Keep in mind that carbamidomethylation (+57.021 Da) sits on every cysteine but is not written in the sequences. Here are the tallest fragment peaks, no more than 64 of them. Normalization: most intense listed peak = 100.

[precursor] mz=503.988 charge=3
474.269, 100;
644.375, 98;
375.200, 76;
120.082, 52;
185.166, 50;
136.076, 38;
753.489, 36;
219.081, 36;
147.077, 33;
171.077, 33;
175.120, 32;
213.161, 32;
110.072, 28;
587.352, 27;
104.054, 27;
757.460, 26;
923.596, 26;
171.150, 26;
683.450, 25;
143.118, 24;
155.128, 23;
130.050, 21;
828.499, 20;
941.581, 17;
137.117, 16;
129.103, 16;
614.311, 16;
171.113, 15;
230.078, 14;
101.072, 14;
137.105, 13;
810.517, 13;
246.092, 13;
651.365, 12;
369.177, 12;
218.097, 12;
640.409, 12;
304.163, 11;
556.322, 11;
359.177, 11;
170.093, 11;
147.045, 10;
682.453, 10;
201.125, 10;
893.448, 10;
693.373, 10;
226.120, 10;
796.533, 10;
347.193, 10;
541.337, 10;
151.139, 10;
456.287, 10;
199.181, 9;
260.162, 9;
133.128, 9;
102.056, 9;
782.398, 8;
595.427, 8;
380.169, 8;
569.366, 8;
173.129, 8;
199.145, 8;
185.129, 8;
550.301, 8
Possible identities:
1. IVDKLLALGLVAER (almost certain, 99%)
Mods: none | Theoretical neutral mass: 1508.9290 Da | Share of listed intensity explained: 47% | Organism: Homo sapiens | Measured neutral mass: 1508.942 Da
Identified fragments: 474.269: y_4+, 644.375: y_6+, 375.200: y_3+, 185.166: a_2+, 753.489: b_7+, 175.120: y_1+, 213.161: b_2+, 587.352: y_5+, 757.460: y_7+, 923.596: b_9+, 143.118: internal-LG-CO, 828.499: y_8+, 941.581: y_9+, 171.113: internal-LG, 304.163: y_2+, 682.453: b_6+, 456.287: b_4+, 102.056: imm. E, 569.366: b_5+, 185.129: internal-LA

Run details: Sample from Homo sapiens. Sample conditions: extract: whole proteome; method: triplex SILAC (light/medium/heavy), basic reversed-phase fractionation, Q Exactive; silac mix: light DMSO, medium lenalidomide 1 uM, heavy lenalidomide 10 uM; fraction: 13. The peptides result from digestion with trypsin. The spectra were recorded with HCD fragmentation.